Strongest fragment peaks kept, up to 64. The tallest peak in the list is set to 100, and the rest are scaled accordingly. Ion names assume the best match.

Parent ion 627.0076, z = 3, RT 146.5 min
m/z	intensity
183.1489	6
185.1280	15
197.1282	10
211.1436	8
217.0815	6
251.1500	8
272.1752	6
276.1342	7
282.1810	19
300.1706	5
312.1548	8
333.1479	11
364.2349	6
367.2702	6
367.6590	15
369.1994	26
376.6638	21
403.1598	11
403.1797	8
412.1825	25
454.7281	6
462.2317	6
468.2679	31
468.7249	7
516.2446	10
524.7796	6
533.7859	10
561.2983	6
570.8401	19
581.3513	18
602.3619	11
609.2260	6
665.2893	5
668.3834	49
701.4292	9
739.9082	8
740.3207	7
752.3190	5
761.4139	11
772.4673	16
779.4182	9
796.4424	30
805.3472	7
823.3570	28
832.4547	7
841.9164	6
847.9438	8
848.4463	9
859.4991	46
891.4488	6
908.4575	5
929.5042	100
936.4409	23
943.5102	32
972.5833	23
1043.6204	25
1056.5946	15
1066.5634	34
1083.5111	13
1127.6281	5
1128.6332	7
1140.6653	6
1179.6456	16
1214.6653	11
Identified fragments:
185.13: b2
364.23: internal IIH
403.16: internal SEW
462.23: y4
516.24: internal SEWI
524.78: y10-H2O^2+
533.79: y10^2+
561.30: y5
739.91: y13^2+
761.41: y7
779.42: b15-H2O^2+
832.45: y8
847.94: y15^2+
848.45: y15^2+ isotope
929.50: y9
1066.56: y10
1179.65: y11
Possible identities:
1. LASEWIIHPASLVGTER [very strong, 99%]
PTMs: none
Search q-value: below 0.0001
Source protein: Probable dual-specificity RNA methyltransferase RlmN (rlmN, Q8KD71)
Residues: 76-92
Protein's organism: Chlorobaculum tepidum
Precursor neutral mass: 1878.001 Da
Order not fixed by the main ion series: L1-A2, S3-E4, W5-I6, S11-L12, G14-R17
Further peaks fit a co-eluting peptide: LPALSAVSQVLR, 2+, precursor 627.38. Ions: b2 211.14, b3 282.18, y5 602.36, y6 701.43, y7 772.47, y8 859.50, y9 972.58, y10 1043.62, y11 1140.67

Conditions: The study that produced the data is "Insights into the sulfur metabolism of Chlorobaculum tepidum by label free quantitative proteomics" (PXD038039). Source organism: Chlorobaculum tepidum TLS. Conditions of this sample: material: whole cell lysate; time: 40 hours post incubation. The protease here was trypsin. The experiment used HCD for fragmentation.